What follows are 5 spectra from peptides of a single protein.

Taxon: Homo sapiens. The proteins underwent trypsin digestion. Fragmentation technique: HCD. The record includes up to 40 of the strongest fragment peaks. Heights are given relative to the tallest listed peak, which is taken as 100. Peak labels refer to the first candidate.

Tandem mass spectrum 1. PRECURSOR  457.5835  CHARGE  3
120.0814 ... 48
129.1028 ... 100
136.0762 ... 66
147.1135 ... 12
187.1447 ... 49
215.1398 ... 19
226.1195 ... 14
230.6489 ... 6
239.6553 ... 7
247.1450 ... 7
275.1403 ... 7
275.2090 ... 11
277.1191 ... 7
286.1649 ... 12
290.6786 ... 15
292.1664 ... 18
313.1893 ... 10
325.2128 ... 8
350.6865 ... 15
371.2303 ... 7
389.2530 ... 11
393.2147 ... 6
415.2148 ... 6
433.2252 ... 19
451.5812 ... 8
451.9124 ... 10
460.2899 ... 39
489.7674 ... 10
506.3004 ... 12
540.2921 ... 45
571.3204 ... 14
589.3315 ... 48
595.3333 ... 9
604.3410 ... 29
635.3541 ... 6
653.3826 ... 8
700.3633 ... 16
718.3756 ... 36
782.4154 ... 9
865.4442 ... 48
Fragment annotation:
- 120.0814: imm. F
- 129.1028: y1-H2O
- 136.0762: imm. Y
- 147.1135: y1
- 187.1447: int. TL-CO
- 215.1398: int. TL
- 230.6489: y4^2
- 275.1403: b2-NH3
- 275.2090: y2
- 277.1191: int. FE
- 286.1649: y5-H2O^2
- 292.1664: b2
- 350.6865: y6-H2O^2
- 389.2530: y3
- 393.2147: b3
- 433.2252: y7^2
- 451.5812: prec-H2O^3
- 451.9124: prec-NH3^3
- 460.2899: y4
- 489.7674: y8^2
- 506.3004: b4
- 540.2921: y9^2
- 571.3204: y5-H2O
- 589.3315: y5
- 595.3333: y10-H2O^2
- 604.3410: y10^2
- 635.3541: b5-H2O
- 700.3633: y6-H2O
- 718.3756: y6
- 782.4154: b6
- 865.4442: y7
Proposed sequence: YKTLFEEANKK
Match probability: 0.99

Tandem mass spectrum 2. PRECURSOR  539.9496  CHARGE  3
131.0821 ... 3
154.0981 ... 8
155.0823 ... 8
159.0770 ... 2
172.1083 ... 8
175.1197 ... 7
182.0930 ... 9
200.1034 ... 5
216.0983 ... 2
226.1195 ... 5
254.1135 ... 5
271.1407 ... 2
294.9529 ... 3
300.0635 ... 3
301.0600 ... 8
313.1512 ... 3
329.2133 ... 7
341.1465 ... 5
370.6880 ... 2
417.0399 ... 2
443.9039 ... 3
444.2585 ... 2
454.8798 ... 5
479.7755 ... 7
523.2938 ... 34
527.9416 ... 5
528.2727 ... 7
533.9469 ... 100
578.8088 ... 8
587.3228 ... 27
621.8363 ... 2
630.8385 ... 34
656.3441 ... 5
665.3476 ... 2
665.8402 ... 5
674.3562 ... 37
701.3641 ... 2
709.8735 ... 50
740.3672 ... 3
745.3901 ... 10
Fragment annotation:
- 131.0821: int. AS-CO
- 159.0770: int. AS
- 172.1083: a2
- 175.1197: y1
- 182.0930: b2-H2O
- 200.1034: b2
- 216.0983: int. SQ
- 254.1135: b3-NH3
- 271.1407: b3
- 329.2133: y5^2
- 341.1465: b4-NH3
- 444.2585: y7^2
- 479.7755: y8^2
- 523.2938: y9^2
- 533.9469: prec-H2O^3
- 578.8088: y10-NH3^2
- 587.3228: y10^2
- 621.8363: y11-H2O^2
- 630.8385: y11^2
- 656.3441: b13-H2O^2
- 665.3476: b13^2
- 665.8402: y12-NH3^2
- 674.3562: y12^2
- 701.3641: y13-NH3^2
- 709.8735: y13^2
- 745.3901: y14^2
Proposed sequence: QAASSQSATEVRLNR
Match probability: 0.99

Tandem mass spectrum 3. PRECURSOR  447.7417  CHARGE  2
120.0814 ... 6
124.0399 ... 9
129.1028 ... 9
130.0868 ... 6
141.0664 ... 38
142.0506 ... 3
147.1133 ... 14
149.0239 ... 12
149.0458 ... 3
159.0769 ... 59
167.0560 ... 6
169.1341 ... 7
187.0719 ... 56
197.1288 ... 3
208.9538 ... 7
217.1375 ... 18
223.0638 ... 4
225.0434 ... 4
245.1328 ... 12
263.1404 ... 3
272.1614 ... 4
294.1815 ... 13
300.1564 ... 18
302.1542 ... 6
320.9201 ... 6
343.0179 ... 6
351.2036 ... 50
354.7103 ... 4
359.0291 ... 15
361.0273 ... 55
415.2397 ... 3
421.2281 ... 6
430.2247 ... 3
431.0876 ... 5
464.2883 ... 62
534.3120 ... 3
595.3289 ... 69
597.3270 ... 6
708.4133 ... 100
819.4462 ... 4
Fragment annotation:
- 120.0814: imm. F
- 129.1028: y1-H2O
- 130.0868: y1-NH3
- 147.1133: y1
- 159.0769: a2
- 187.0719: b2
- 217.1375: int. LM-CO
- 245.1328: int. LM
- 272.1614: a3
- 294.1815: y2
- 300.1564: b3
- 302.1542: int. MIG
- 351.2036: y3
- 354.7103: y6^2
- 415.2397: int. LMIG
- 464.2883: y4
- 595.3289: y5
- 708.4133: y6
- 819.4462: y7-H2O
Proposed sequence: GELMIGFK
Match probability: 0.99

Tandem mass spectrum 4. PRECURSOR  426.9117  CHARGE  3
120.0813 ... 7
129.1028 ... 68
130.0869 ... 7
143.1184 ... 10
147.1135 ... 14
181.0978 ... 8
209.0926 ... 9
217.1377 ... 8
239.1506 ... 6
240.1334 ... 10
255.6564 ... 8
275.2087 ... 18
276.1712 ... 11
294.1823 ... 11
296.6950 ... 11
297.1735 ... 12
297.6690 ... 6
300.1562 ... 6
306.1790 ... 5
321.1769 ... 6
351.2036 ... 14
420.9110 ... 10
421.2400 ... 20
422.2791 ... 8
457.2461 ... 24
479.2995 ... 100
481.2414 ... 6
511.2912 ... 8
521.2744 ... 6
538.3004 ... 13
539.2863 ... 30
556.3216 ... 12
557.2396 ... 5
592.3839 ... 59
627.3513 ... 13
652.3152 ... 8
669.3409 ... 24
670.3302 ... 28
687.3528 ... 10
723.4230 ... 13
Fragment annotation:
- 120.0813: imm. F
- 129.1028: y1-H2O
- 130.0869: y1-NH3
- 147.1135: y1
- 239.1506: b2-H2O
- 240.1334: b2-NH3
- 275.2087: y2
- 276.1712: int. FK
- 296.6950: y5^2
- 300.1562: int. GEL
- 420.9110: prec-H2O^3
- 421.2400: prec-NH3^3
- 422.2791: y3
- 479.2995: y4
- 538.3004: b5-H2O
- 539.2863: b5-NH3
- 592.3839: y5
- 669.3409: b6-H2O
- 670.3302: b6-NH3
- 687.3528: b6
- 723.4230: y6
Proposed sequence: QKGELMIGFKK
Match probability: 0.90

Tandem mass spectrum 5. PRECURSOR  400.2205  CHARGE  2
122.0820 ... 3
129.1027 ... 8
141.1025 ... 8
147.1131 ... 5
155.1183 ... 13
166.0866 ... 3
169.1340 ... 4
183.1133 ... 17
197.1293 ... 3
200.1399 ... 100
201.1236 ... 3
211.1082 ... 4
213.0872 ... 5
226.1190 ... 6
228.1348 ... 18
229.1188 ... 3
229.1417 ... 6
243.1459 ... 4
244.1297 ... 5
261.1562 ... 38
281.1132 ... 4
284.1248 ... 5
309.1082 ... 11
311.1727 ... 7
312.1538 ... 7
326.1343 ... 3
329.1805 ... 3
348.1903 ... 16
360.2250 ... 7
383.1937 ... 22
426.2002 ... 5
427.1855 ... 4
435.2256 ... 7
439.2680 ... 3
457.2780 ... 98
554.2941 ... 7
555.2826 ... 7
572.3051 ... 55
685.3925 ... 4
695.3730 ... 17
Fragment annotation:
- 129.1027: y1-H2O
- 147.1131: y1
- 169.1340: int. PV-CO
- 197.1293: int. PV
- 200.1399: a2
- 201.1236: int. ID-CO
- 211.1082: b2-NH3
- 213.0872: int. DP
- 228.1348: b2
- 229.1188: int. ID
- 229.1417: y4^2
- 243.1459: y2-H2O
- 244.1297: y2-NH3
- 261.1562: y2
- 311.1727: int. PVN
- 312.1538: int. DPV
- 326.1343: b3-NH3
- 360.2250: y3
- 426.2002: int. DPVN
- 439.2680: y4-H2O
- 457.2780: y4
- 554.2941: y5-H2O
- 555.2826: y5-NH3
- 572.3051: y5
- 685.3925: y6
Proposed sequence: NIDPVNK
Match probability: 0.99

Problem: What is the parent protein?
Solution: Testis-expressed protein 9 (TEX9, Q8N6V9).

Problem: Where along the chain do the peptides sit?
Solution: NIDPVNK (109-115), YKTLFEEANKK (253-263), QAASSQSATEVRLNR (287-301), QKGELMIGFKK (344-354), GELMIGFK (346-353).

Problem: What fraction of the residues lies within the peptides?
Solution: 44 of its 391 residues (11%).